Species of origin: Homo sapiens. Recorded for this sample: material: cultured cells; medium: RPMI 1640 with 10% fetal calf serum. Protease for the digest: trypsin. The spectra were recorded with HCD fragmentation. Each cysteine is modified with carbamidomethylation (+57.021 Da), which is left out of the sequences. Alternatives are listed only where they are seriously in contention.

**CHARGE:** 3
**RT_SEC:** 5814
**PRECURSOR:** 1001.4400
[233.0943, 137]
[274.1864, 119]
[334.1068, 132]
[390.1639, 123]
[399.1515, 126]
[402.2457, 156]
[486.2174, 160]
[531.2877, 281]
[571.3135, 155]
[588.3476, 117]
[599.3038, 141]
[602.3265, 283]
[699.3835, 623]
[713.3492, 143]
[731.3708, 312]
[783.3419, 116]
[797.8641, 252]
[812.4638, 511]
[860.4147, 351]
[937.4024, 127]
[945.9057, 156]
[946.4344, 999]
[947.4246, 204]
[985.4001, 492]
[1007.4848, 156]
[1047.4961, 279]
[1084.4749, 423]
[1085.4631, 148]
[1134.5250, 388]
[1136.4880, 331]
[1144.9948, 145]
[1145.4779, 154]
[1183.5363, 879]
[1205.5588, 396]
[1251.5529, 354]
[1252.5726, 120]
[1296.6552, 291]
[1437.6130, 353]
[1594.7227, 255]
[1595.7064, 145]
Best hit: AAVEDINPADDPNNQGEDEFEEAEQVR as its M+1 isotope (probable, 90%)
Modifications: none
Explained intensity: 33%
Bond coverage: 14 of 26
Protein: Golgi integral membrane protein 4 (GOLIM4, O00461)
Position in protein: 543-569
Species: Homo sapiens
Residues the ladder does not order: A1-D5, P8-D11, P12-N14, G16-E17, D18-E19, V26-R27
Fragment annotation: 274.1864 is y2+, 399.1515 is internal PADD, 402.2457 is y3+, 486.2174 is b5+, 531.2877 is y4+, 571.3135 is a6+, 599.3038 is b6+, 602.3265 is y5+, 713.3492 is b7+, 731.3708 is y6+, 783.3419 is y13++, 860.4147 is y7+, 937.4024 is y16-NH3++, 945.9057 is y16++, 1007.4848 is y8+, 1144.9948 is y20++, 1251.5529 is y10+, 1437.6130 is y12+